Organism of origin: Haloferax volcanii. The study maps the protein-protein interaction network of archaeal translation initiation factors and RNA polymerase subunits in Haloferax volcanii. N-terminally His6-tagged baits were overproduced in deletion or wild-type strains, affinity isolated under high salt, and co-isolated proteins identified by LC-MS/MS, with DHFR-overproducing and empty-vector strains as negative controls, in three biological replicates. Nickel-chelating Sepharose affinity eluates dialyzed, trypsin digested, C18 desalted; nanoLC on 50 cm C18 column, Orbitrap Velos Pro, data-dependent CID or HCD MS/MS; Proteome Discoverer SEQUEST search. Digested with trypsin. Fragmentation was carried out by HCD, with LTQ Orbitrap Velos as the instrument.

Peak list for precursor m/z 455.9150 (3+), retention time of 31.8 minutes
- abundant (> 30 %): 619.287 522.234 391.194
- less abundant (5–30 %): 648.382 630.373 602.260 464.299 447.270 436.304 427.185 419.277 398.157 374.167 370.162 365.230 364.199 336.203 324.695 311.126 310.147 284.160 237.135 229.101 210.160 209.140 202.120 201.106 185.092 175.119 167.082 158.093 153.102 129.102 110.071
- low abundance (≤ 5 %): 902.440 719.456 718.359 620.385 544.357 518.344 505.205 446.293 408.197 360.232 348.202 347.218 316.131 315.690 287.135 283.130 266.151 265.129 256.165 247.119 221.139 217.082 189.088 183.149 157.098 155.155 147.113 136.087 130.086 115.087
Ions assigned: 175.119: y1+ +R | 391.194: y3+ +SE | 522.234: y4+ +M | 619.287: y5+ +P | 310.147: y5++ | 718.359: y6+ +V | 902.440: y8+ +PS | 365.230: b3+ +KVH | 464.299: b4+ +V | 648.382: b6+ +PS | 324.695: b6++ | 158.093: y1-NH3+ | 287.135: y2-NH3+ | 374.167: y3-NH3+ | 505.205: y4-NH3+ | 602.260: y5-NH3+ | 210.160: b2-H2O+ | 347.218: b3-H2O+ | 348.202: b3-NH3+ | 446.293: b4-H2O+ | 447.270: b4-NH3+ | 630.373: b6-H2O+ | 315.690: b6-H2O++ | 436.304: a4+ | 620.385: a6+ | 157.098: int PS-CO | 167.082: int PS-H2O | 185.092: int PS | 189.088: int SE-CO | 201.106: int PM-CO | 209.140: int VH-CO | 217.082: int SE | 229.101: int PM | 237.135: int VH | 266.151: int VPS-H2O | 284.160: int VPS | 316.131: int PMS | 336.203: int VHV | 110.071: immonium H
Top candidate: KVHVPSVPMSER (secure)
Modified residues: none; Error: -0.2 ppm; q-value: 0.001; Protein match: Tyrosine-type recombinase/integrase (FQA18_11365, A0A558G9V3); Taxon: Haloferax volcanii; Precursor neutral mass: 1364.723 Da